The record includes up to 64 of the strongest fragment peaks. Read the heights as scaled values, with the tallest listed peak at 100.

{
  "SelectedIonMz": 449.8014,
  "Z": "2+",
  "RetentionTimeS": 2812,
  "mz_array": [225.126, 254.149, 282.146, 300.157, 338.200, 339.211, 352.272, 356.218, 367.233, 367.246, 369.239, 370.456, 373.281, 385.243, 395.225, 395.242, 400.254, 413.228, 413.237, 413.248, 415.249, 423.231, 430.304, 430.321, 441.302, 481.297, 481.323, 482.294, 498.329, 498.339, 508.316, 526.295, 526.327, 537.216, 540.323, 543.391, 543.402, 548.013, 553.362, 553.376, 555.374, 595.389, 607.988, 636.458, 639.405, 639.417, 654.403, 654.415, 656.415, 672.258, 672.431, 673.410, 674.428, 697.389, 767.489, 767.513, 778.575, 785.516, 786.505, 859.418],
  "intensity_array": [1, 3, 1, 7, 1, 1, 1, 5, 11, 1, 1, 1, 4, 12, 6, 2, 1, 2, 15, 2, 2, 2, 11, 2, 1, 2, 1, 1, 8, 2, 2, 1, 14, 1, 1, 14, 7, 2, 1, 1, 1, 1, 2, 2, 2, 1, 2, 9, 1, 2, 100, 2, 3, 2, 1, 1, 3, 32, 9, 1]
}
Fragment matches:
282.146  int. ELG-H2O
300.157  int. ELG
356.218  b3
373.281  y3
430.304  y4
498.329  a5
508.316  b5-H2O
526.327  b5
543.391  y5
639.405  b6
654.415  y6-H2O
672.431  y6
767.513  y7-H2O
785.516  y7
Top candidate: LIELGLIK
Confidence in the match: almost certain, 99%
Alternatives: none
PTMs: none | Matched intensity: 63% | Bond coverage: 6 of 7 | Order not fixed by the main ion series: I7-K8

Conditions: Biological source: Chryseobacterium nematophagum. Overnight culture supernatants were filtered and proteins precipitated with TCA, then digested with trypsin by FASP. Peptides were run by nanoLC on a C18 Aurora column coupled to a timsTOF HT in DDA-PASEF mode. Sample conditions: material: culture supernatant (secreted proteins); genotype: wild type; time: overnight culture; extract: TCA precipitation. Digest: trypsin. Instrument used: timsTOF HT.